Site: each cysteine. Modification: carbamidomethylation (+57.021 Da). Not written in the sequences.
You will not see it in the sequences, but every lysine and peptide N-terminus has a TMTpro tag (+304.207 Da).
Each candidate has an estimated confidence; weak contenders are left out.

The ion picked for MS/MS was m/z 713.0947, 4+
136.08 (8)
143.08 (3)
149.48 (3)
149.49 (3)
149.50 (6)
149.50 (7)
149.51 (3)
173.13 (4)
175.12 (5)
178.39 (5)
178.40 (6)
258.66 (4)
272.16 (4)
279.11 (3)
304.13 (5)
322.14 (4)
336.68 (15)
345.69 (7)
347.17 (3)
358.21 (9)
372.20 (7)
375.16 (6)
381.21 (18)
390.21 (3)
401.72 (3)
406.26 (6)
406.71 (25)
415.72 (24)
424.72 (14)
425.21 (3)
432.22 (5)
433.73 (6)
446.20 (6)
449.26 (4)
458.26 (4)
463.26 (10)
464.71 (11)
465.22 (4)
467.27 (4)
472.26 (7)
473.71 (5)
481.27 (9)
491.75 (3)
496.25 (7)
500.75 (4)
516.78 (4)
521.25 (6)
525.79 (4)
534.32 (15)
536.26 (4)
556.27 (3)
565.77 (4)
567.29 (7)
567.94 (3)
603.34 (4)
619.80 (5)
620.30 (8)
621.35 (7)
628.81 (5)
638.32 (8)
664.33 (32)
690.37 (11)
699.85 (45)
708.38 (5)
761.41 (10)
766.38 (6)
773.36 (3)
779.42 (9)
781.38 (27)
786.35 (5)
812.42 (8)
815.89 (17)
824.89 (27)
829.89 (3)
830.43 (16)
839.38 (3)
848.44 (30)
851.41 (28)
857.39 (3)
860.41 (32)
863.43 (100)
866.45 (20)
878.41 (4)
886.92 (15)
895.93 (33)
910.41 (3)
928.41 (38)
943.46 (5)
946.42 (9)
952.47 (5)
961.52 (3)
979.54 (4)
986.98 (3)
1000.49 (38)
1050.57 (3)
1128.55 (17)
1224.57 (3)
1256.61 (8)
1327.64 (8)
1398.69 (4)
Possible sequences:
#1 TQSSAS[Phospho]LAASYAAQQHPQAAASYR | 0.50
#2 TQSSASLAAS[Phospho]YAAQQHPQAAASYR | 0.35
#3 TQSS[Phospho]ASLAASYAAQQHPQAAASYR | 0.15
From protein: RNA-binding protein 14 (RBM14, Q96PK6)
Location: 518-541
Species: Homo sapiens
Peak assignments, taking the likeliest candidate: [(175.12, "y1"), (425.21, "y3"), (496.25, "y4"), (567.29, "y5"), (638.32, "y6"), (766.38, "y7"), (863.43, "y8"), (432.22, "y8^2+"), (1000.49, "y9"), (500.75, "y9^2+"), (1128.55, "y10"), (1256.61, "y11"), (628.81, "y11^2+"), (1327.64, "y12"), (664.33, "y12^2+"), (1398.69, "y13"), (699.85, "y13^2+"), (781.38, "y14^2+"), (521.25, "y14^3+"), (824.89, "y15^2+"), (860.41, "y16^2+"), (895.93, "y17^2+"), (952.47, "y18^2+"), (406.26, "b1"), (534.32, "b2"), (621.35, "b3"), (708.38, "b4"), (779.42, "b5"), (946.42, "b6"), (491.75, "y9-18^2+"), (556.27, "y10-17^2+"), (619.80, "y11-18^2+"), (620.30, "y11-17^2+"), (815.89, "y15-18^2+"), (851.41, "y16-18^2+"), (886.92, "y17-18^2+"), (943.46, "y18-18^2+"), (986.98, "y19-98^2+"), (603.34, "b3-18"), (690.37, "b4-18"), (761.41, "b5-18"), (848.44, "b6-98"), (928.41, "b6-18"), (961.52, "b7-98"), (143.08, "int(AA)"), (304.13, "int(ASY-18)"), (322.14, "int(ASY)"), (465.22, "int(AQQH)"), (136.08, "Imm-Y")]

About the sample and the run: Sample species: Homo sapiens. The sample: extract: phosphopeptide enrichment (Fe-NTA). The peptides result from digestion with trypsin. Precursors were fragmented using HCD; instrument: Orbitrap Fusion Lumos.